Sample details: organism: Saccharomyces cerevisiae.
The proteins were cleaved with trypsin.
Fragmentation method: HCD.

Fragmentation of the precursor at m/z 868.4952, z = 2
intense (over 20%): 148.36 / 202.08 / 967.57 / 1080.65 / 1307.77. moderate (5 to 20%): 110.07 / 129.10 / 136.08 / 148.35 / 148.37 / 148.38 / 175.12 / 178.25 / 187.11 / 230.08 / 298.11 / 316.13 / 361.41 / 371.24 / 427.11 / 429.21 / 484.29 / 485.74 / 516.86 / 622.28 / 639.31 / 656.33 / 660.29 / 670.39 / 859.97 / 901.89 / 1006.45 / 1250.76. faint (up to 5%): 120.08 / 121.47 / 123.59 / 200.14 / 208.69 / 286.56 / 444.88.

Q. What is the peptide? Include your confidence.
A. NSNLGGIIPTVNGKPVR, probability 99%

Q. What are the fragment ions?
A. y1 175.12, b2 202.08, b3-H2O 298.11, b3 316.13, y3 371.24, b4 429.21, y9 2+ 484.29, b7-NH3 639.31, b7 656.33, y6 670.39, parent-NH3 2+ 859.97, y9 967.57, y10 1080.65, y12 1250.76, y13 1307.77

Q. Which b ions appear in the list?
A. b2, b3, b4 and b7.

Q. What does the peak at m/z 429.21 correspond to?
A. m/z 429.21 is labelled b4, which refers to the first 4 residues (NSNL), charge 1+.